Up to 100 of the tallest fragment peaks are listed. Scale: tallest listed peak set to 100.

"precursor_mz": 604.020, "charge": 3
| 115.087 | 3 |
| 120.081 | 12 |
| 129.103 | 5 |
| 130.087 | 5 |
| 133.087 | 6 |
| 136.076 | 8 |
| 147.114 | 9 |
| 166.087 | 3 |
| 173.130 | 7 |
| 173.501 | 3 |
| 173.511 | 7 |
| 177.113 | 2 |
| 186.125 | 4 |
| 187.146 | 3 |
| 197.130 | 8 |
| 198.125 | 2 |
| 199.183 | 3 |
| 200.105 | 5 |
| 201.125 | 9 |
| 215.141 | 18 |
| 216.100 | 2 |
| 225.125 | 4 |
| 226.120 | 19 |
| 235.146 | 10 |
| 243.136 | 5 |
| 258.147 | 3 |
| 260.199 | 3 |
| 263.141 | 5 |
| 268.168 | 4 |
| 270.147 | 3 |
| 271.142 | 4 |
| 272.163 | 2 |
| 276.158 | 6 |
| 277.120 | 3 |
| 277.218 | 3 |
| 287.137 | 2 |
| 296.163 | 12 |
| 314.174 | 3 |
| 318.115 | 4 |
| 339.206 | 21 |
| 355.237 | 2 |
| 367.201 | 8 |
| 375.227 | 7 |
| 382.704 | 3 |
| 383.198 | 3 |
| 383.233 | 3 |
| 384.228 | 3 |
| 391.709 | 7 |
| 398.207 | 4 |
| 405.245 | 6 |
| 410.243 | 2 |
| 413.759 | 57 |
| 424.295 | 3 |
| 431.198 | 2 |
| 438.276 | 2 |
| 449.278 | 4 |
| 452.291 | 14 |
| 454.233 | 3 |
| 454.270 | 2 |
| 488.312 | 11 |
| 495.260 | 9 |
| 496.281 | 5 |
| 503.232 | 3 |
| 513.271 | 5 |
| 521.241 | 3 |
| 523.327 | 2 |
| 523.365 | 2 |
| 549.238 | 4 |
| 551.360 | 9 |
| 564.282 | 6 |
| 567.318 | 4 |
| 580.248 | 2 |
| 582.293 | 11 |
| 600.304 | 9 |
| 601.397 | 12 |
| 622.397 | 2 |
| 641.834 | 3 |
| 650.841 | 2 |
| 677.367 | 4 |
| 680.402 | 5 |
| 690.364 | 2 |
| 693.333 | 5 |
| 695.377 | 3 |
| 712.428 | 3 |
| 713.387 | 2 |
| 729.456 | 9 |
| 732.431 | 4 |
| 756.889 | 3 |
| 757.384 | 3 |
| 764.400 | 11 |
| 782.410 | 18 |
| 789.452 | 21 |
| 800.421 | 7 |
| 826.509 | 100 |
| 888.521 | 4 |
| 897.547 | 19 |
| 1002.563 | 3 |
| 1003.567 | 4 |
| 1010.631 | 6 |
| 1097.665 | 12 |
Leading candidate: ELAAQSLSLAPQILVEK
ID confidence: confident
PTMs: none
Elemental formula: C81H140N20O26
Calculated monoisotopic mass: 1809.0248 Da
From protein: Carbamoyl phosphate synthase arginine-specific large chain (CPA2, P03965)
Location: 211-227
Protein's organism: Saccharomyces cerevisiae
Stretches of unproven order: E1-L2, A4-Q5
Ion assignments: 129.103 = y1-H2O | 130.087 = y1-NH3 | 147.114 = y1 | 173.130 = int(SL-CO) | 198.125 = int(PQ-CO) | 200.105 = int(AQ) | 201.125 = int(SL) | 215.141 = a2 | 216.100 = int(QS) | 225.125 = b2-H2O | 226.120 = int(PQ) | 243.136 = b2 | 258.147 = y2-H2O | 271.142 = int(AAQ) | 272.163 = int(SLA) | 276.158 = y2 | 287.137 = int(AQS) | 296.163 = b3-H2O | 314.174 = b3 | 339.206 = int(PQI) | 355.237 = int(QIL) | 367.201 = b4-H2O | 375.227 = y3 | 384.228 = int(LAAQ) | 405.245 = y7-NH3++ | 410.243 = int(LAPQ) | 413.759 = y7++ | 449.278 = y8++ | 452.291 = int(PQIL) | 488.312 = y4 | 495.260 = b5-H2O | 513.271 = b5 | 551.360 = int(PQILV) | 582.293 = b6-H2O | 600.304 = b6 | 601.397 = y5 | 680.402 = int(PQILVE) | 695.377 = b7-H2O | 712.428 = y6-NH3 | 713.387 = b7 | 729.456 = y6 | 782.410 = b8-H2O | 800.421 = b8 | 826.509 = y7 | 897.547 = y8 | 1010.631 = y9 | 1097.665 = y10

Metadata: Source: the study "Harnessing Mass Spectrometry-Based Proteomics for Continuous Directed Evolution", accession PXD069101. This sample is of Saccharomyces cerevisiae origin. Conditions of this sample: method: nano C18 LC, Orbitrap Fusion DDA, label-free. Digestion was done with trypsin. Fragmentation used: HCD.